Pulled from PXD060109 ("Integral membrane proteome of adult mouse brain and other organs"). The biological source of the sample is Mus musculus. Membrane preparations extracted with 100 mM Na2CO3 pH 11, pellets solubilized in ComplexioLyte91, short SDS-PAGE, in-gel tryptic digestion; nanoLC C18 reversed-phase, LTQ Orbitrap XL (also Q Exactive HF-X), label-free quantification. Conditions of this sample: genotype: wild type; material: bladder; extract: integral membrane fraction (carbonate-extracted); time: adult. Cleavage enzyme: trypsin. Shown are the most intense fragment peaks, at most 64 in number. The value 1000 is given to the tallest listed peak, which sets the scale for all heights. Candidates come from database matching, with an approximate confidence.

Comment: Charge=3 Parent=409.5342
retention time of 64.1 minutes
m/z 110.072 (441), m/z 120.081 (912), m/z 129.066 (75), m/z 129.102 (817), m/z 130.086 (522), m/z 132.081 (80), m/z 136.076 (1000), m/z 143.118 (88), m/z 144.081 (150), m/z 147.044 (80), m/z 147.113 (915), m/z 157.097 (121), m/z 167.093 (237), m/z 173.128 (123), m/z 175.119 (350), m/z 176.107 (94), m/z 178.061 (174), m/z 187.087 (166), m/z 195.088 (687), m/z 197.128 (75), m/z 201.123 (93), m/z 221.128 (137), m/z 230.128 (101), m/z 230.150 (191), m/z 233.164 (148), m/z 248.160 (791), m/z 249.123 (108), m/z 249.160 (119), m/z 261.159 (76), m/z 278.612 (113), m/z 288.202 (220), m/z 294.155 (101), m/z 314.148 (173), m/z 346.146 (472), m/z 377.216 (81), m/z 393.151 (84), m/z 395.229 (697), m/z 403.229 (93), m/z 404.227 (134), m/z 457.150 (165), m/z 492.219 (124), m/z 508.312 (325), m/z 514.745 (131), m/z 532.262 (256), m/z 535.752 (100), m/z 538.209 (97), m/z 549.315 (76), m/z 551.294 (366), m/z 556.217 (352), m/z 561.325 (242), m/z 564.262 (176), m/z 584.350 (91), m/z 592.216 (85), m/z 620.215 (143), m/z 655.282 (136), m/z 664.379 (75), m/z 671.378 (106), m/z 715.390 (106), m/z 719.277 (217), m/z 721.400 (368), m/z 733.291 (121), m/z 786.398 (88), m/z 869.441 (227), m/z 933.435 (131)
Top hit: VGHM(ox)DYLFTK - 99%
Modifications: oxidation on M4; Calculated mass: 1225.5801 Da; Error: +0.5 ppm; Explained intensity: 69%; Species: Mus musculus; Order not shown by the fragments: none
Peak identities: 110.072: Imm-H, 120.081: Imm-F, 129.102: a2, 130.086: y1-NH3, 136.076: Imm-Y, 147.113: y1, 157.097: b2, 167.093: internal GH-CO, 195.088: internal GH, 221.128: internal FT-CO, 230.150: y2-H2O, 233.164: internal LF-CO, 248.160: y2, 249.123: internal FT, 261.159: internal LF, 278.612: b5++, 294.155: b3, 377.216: y3-H2O, 395.229: y3, 457.150: internal GHM(ox)D, 492.219: b5-CH4SO, 508.312: y4, 532.262: y9-CH4SO++, 535.752: y8++, 538.209: b5-H2O, 556.217: b5, 564.262: y9++, 655.282: b6-CH4SO, 671.378: y5, 719.277: b6, 786.398: y6, 869.441: y7-CH4SO, 933.435: y7